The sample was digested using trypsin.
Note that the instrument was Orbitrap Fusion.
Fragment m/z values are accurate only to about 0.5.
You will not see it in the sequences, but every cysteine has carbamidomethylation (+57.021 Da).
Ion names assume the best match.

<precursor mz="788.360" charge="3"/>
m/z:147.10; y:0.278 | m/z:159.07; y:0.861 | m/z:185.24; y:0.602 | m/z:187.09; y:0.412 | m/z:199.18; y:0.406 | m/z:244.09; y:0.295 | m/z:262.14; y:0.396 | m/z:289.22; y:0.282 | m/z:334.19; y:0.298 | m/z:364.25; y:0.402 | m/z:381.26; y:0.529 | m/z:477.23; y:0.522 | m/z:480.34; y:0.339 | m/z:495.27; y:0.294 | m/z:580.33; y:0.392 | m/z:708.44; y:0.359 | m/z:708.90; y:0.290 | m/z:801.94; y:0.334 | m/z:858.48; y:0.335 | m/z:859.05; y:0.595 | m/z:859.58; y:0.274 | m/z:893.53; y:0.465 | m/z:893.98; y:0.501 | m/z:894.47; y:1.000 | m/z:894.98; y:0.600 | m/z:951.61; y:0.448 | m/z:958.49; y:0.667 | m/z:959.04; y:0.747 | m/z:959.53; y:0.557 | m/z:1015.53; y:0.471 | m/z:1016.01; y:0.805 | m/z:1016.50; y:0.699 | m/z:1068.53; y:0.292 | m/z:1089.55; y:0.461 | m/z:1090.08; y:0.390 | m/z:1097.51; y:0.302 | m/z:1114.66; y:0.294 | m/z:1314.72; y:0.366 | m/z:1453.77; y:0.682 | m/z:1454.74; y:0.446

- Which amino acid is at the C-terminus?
  The residue is lysine (K).

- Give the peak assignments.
  147.10 = y1 | 381.26 = y3 | 480.34 = y4 | 951.61 = y8 | 1114.66 = y9 | 1314.72 = y11 | 708.44 = y12^2+ | 858.48 = y14^2+ | 893.98 = y15^2+ | 958.49 = y16^2+ | 1015.53 = y17^2+ | 187.09 = b2 | 334.19 = b3 | 289.22 = b5^2+ or y5-H2O^2+ | 159.07 = W immonium

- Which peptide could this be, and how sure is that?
  DAFNEANWTEAYNKNDVSFK
Chance of being right: 0.99